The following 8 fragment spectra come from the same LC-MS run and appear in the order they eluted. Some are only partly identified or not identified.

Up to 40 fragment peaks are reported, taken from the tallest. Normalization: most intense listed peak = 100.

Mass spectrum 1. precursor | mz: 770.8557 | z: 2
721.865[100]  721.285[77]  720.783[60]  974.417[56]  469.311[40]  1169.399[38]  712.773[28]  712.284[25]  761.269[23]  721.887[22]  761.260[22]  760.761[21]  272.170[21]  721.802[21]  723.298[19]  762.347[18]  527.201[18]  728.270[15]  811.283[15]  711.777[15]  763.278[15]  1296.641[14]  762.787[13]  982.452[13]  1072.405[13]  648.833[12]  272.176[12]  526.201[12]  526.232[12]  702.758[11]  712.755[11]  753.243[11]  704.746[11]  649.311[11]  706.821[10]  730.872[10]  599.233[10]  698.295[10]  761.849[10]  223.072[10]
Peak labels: 469.311 y4, 982.452 y9, 1072.405 b10, 974.417 b10-H3PO4, 1296.641 b13-H3PO4, 721.865 precursor-H3PO4++, 761.849 precursor-H2O++, 762.347 precursor-NH3++
Candidate: RASEDTTSGS(ph)PPKK 40% or RASEDT(ph)TSGSPPKK 10% or RASEDTTS(ph)GSPPKK 5%

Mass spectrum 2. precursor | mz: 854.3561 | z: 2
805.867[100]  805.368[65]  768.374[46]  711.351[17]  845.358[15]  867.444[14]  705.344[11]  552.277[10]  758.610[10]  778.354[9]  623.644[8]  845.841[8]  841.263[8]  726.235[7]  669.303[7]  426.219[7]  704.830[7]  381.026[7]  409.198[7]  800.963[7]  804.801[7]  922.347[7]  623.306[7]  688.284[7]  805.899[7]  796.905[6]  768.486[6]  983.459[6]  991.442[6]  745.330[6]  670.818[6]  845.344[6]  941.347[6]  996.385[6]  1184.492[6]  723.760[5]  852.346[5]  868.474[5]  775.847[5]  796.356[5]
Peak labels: 426.219 y3 +HNR, 711.351 y6 +PTS, 768.374 y7 +G, 867.444 y8 +V, 726.235 b6, 841.263 b7 +D, 409.198 y3-NH3, 704.830 y13-H3PO4++, 805.368 precursor-H3PO4++, 845.344 precursor-H2O++, 845.841 precursor-NH3++, 805.867 precursor-H3PO4++ 13C
Candidate: SNS(ph)EVEDVGPTSHNR 70% or S(ph)NSEVEDVGPTSHNR 20%

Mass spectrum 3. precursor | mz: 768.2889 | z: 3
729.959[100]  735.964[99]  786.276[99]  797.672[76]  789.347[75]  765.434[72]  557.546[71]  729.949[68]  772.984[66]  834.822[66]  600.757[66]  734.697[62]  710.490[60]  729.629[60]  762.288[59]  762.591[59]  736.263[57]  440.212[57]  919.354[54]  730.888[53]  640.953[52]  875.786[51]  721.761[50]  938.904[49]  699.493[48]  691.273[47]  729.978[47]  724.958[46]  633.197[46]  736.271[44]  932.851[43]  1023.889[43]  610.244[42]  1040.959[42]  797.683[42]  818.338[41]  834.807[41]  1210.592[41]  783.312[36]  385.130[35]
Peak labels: 729.949 y20+++, 721.761 b13++, 786.276 b14++ +E, 834.807 b15++ +P, 440.212 y5-H3PO4, 762.288 precursor-H2O+++
Candidate: DHMNASAQGHS(ph)PEEPPPPS(ph)SA 25% or DHMNASAQGHS(ph)PEEPPPPSS(ph)A 20% or DHMNAS(ph)AQGHSPEEPPPPS(ph)SA 5% or DHMNAS(ph)AQGHSPEEPPPPSS(ph)A 5%

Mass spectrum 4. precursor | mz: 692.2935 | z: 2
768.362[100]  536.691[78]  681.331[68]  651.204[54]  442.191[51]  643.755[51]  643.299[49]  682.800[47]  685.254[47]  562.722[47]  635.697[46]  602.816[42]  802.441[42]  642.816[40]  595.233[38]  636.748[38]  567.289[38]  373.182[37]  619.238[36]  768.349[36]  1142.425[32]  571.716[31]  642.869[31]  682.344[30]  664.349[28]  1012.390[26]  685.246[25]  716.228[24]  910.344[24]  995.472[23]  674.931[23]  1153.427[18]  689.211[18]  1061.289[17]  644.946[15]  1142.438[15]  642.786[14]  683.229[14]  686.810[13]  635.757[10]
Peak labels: 567.289 y4, 681.331 y6 +GG, 768.362 y7 +S, 1142.438 y9 +MY(ph), 571.716 y9++, 635.757 y10++ +Q, 562.722 y9-H2O++, 685.246 b5-H2O, 643.299 precursor-H3PO4++
Candidate: LQMY(ph)SGGTQYR 98%

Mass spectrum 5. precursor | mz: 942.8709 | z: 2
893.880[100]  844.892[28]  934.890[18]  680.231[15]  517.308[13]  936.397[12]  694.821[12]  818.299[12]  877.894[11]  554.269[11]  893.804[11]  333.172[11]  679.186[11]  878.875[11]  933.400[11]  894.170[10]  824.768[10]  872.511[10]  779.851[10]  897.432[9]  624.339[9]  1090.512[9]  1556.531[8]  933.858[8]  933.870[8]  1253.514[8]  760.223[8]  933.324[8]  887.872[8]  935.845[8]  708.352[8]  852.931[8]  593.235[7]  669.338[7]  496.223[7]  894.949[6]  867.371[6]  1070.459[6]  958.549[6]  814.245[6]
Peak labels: 517.308 y3 +WRR, 680.231 b7, 554.269 y9-H3PO4++, 893.880 precursor-H3PO4++, 933.858 precursor-H2O++
Candidate: GGDVSPS(ph)PYSSSS(ph)WRR 15% or GGDVSPS(ph)PYSSS(ph)SWRR 10% or GGDVSPS(ph)PYSS(ph)SSWRR 10% or GGDVSPS(ph)PYS(ph)SSSWRR 5%

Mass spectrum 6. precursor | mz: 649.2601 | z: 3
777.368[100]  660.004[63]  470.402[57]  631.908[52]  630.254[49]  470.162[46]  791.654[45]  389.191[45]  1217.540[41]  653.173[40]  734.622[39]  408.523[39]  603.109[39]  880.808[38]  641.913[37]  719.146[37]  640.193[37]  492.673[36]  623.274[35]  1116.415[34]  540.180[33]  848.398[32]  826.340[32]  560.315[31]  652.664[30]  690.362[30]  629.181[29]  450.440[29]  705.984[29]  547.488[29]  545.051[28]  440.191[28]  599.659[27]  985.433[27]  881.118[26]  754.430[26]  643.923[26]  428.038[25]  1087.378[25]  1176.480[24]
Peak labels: 560.315 y4, 777.368 y6 +C(cam)G, 389.191 y6++, 848.398 y7 +A, 492.673 b8++
Candidate: DGTGHY(ph)LC(cam)NAC(cam)GLYHK 90%

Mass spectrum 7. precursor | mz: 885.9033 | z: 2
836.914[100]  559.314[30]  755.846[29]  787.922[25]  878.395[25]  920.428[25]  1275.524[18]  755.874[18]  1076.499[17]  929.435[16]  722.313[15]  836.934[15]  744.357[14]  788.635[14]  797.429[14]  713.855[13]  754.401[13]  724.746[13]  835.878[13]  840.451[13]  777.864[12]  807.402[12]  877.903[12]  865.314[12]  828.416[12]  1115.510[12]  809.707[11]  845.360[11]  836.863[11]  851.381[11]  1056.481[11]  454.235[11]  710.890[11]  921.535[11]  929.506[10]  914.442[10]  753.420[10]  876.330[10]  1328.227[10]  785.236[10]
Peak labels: 559.314 y5, 920.428 y8 +PPS(ph), 755.846 y13++, 851.381 b7, 836.914 precursor-H3PO4++
Candidate: YPRPAS(ph)VPPS(ph)PSLSR 40% or Y(ph)PRPASVPPS(ph)PSLSR 15%

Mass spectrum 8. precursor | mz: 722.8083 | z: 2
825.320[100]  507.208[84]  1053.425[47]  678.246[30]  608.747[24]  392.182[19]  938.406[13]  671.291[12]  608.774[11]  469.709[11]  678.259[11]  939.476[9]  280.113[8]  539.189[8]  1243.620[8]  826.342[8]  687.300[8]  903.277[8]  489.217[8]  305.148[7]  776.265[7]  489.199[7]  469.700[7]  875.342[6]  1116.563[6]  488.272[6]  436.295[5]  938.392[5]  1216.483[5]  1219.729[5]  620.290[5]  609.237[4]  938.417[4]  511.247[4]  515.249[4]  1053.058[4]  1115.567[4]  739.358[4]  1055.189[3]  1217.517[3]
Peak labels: 678.246 y6, 825.320 y7 +F, 938.406 y8 +I, 469.709 y8++, 1053.425 y9 +D, 1216.483 y10 +Y, 608.747 y10++, 392.182 b3 +DLY, 507.208 b4 +D, 620.290 b5 +I, 489.199 b4-H2O
Candidate: DLYDIFY(ph)SSGGK 90%

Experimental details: Sample from Homo sapiens. The sample: strain: HEK293T; material: cell lysate; extract: TiO2 phosphopeptide enrichment. Enzymatic digestion was performed using trypsin.